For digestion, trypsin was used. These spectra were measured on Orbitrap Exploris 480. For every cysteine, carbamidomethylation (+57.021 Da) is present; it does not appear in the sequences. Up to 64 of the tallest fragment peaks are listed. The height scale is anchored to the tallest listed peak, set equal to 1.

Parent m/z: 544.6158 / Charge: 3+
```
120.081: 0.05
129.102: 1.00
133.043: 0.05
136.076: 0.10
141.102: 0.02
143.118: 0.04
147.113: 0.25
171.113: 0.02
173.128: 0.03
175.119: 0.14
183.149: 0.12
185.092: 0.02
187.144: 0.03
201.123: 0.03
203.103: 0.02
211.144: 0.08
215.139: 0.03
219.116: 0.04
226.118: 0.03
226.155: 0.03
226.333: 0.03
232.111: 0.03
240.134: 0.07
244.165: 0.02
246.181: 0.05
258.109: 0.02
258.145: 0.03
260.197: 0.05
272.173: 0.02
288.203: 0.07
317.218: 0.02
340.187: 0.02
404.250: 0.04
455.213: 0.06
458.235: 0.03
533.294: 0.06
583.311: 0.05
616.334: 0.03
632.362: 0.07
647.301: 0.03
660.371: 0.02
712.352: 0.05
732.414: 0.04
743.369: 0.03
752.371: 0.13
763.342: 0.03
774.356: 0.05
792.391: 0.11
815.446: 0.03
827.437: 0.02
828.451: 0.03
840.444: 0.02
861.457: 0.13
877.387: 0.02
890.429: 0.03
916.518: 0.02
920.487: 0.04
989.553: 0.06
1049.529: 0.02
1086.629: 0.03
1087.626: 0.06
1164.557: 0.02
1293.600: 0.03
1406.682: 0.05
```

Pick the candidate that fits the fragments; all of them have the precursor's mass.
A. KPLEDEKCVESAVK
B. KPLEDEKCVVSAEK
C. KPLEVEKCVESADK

Answer: A (KPLEDEKCVESAVK).

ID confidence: firm
Assignments: {"147.11": "y1", "246.18": "y2", "317.22": "y3", "404.25": "y4", "533.29": "y5", "632.36": "y6", "792.39": "y7", "920.49": "y8", "1049.53": "y9", "1164.56": "y10", "1293.60": "y11", "647.30": "y11++", "1406.68": "y12", "752.37": "y13++", "226.16": "b2", "583.31": "b5", "712.35": "b6", "840.44": "b7", "743.37": "b13++", "129.10": "y1-H2O", "258.15": "y5-H2O++", "340.19": "internal PLE", "455.21": "internal PLED", "133.04": "immonium C(cam)"}